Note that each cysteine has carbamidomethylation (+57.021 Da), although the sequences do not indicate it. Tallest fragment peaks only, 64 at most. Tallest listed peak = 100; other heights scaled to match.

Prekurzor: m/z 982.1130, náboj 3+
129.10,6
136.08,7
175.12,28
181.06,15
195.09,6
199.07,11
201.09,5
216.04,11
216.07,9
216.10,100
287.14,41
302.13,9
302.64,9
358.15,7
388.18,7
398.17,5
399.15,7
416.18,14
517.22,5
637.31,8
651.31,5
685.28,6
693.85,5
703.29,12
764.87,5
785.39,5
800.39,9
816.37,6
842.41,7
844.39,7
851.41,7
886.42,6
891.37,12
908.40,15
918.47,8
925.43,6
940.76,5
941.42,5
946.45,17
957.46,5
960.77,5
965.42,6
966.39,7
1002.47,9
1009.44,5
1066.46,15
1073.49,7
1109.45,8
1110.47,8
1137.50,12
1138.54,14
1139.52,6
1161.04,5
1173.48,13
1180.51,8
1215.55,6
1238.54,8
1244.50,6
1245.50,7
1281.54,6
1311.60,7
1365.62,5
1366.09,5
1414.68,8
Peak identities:
- y1, 175.12
- y9, 1173.48
- y10, 1244.50
- b2, 216.10
- b3, 287.14
- b4, 416.18
- b5, 517.22
- b7, 703.29
- b8, 816.37
- b11, 1138.54
- b12 2+, 651.31
- b13, 1414.68
- b14 2+, 764.87
- b15 2+, 800.39
- b17 2+, 886.42
- y10-CH4SO, 1180.51
- b2-NH3, 199.07
- b4-H2O, 398.17
- b4-NH3, 399.15
- b7-H2O, 685.28
- b16-NH3 2+, 842.41
- a4, 388.18
- prec-CH4SO 3+, 960.77
- int(GH), 195.09
- int(AE), 201.09
- int(AET), 302.13
- int(GHY), 358.15
- imm. Y, 136.08
- y10 isotope, 1245.50
Interpretation: SQAETGEIKGHYLNATAGTCEEM(+15.99)M(+15.99)KR
Probability: 0.99
Formula: C119H194N36O45S3
Bond coverage: 14 of 25
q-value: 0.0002
Order taken from the database: S1-Q2, G6-E7, K9-H11, G18-K25

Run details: This sample is of Brachypodium distachyon origin. Recorded for this sample: material: leaf; health: healthy; extract: co-immunoprecipitation eluate, in-gel trypsin digest. Proteolysis was carried out with trypsin. Mass spectrometer: Q Exactive HF. Fragmentation method: HCD.